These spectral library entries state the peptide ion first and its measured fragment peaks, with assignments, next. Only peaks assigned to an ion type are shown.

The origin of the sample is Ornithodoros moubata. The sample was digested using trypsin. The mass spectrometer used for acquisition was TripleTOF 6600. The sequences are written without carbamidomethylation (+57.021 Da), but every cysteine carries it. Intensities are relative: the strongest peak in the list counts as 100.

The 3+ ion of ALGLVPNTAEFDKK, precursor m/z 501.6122
120.08 2 imm. F
129.10 2 y(1)-H2O
130.09 2 y(1)-NH3
143.12 4 internal-LG-CO
147.11 4 y(1)
157.13 39 a(2)
171.11 13 internal-LG
185.13 16 b(2)
187.11 3 y(3)-NH3++
212.10 3 internal-PN
242.15 4 b(3)
270.18 7 internal-GLV
275.21 6 y(2)
313.15 1 internal-PNT
355.23 2 b(4)
537.30 4 y(4)
566.29 1 y(10)-NH3++
666.35 5 y(5)
737.38 6 y(6)
838.43 8 y(7)
935.45 2 y(8)-NH3
952.47 10 y(8)
1031.51 6 y(9)-H2O
1049.52 100 y(9)
1148.60 7 y(10)
1318.70 8 y(12)
Confidence in the match: 99%

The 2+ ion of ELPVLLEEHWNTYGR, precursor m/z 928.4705
136.07 26 imm. Y
215.14 11 a(2)
310.21 17 internal-LPV
552.35 17 b(5)
610.29 14 y(5)
796.38 19 y(6)
915.43 13 y(7)-H2O
933.42 35 y(7)
1062.48 19 y(8)
1191.52 46 y(9)
1304.60 44 y(10)
1417.69 12 y(11)
1613.82 50 y(13)
1855.94 100 prec
Confidence in the match: 99%

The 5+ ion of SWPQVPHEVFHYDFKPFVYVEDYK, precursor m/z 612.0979
110.07 16 imm. H
120.08 7 imm. F
129.10 31 y(1)-H2O
136.08 21 imm. Y
147.11 16 y(1)
159.09 10 imm. W
198.12 12 internal-PQ-CO
217.13 13 internal-PF-CO
226.12 73 internal-PQ
245.13 15 internal-PF
246.13 100 a(2)
263.14 6 internal-VY
274.12 36 b(2)
276.17 6 internal-FK
310.18 54 y(2)
325.19 26 internal-PQV
344.20 11 internal-PFV
364.16 8 internal-PHE
425.20 9 y(3)
463.23 5 internal-VPHE
554.25 18 y(4)
610.30 7 internal-PHEVF
653.32 19 y(5)
735.37 7 internal-PFVYVE
747.36 7 internal-PHEVFH
816.38 41 y(6)
915.45 28 y(7)
1062.52 16 y(8)
1159.57 83 y(9)
2225.06 7 y(17)
2362.12 10 y(18)
2459.17 12 y(19)
Confidence in the match: 99%

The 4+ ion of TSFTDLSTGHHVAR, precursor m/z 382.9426
110.07 14 imm. H
120.08 40 imm. F
161.09 14 a(2)
171.08 3 b(2)-H2O
175.12 7 y(1)
189.09 10 b(2)
195.09 3 internal-GH
221.13 3 internal-FT-CO
249.13 4 internal-FT
310.17 11 y(5)++
318.14 22 b(3)-H2O
336.15 7 b(3)
338.69 8 y(6)++
345.22 11 y(3)
364.15 10 internal-FTD
380.20 7 y(7)-H2O++
389.21 26 y(7)++
419.20 10 b(4)-H2O
423.72 11 y(8)-H2O++
432.73 100 y(8)++
451.18 4 internal-SFTD
482.29 26 y(4)
489.26 4 y(9)++
534.22 11 b(5)-H2O
537.77 3 y(10)-H2O++
546.78 10 y(10)++
552.23 20 b(5)
588.31 3 y(11)-H2O++
597.31 20 y(11)++
619.33 10 y(5)
647.31 4 b(6)-H2O
665.31 4 b(6)
676.36 15 y(6)
777.42 6 y(7)
864.45 3 y(8)
Confidence in the match: 99%

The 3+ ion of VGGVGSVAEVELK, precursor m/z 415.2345
129.10 11 a(2)
260.20 21 y(2)
300.17 95 y(5)-H2O++
371.23 13 y(3)-H2O
389.24 13 y(3)
439.23 27 b(6)-H2O
457.24 11 b(6)
488.31 34 y(4)
528.32 11 a(7)
538.30 16 b(7)-H2O
556.31 9 b(7)
617.35 53 y(5)
688.39 100 y(6)
931.52 14 y(9)
Confidence in the match: 99%

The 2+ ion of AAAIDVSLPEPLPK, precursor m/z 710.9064
143.08 17 b(2)
214.12 52 b(3)
227.10 6 internal-PE
244.17 16 y(2)
299.21 17 a(4)
300.15 11 internal-AID
327.20 9 b(4)
399.22 6 internal-AIDV
442.23 19 b(5)
454.30 22 y(4)
541.29 11 b(6)
610.32 7 b(7)-H2O
628.33 8 b(7)
680.40 76 y(6)
793.48 18 y(7)
880.52 79 y(8)
979.58 32 y(9)
1094.61 100 y(10)
1177.63 5 b(12)
1207.68 21 y(11)
1278.74 7 y(12)
Confidence in the match: 99%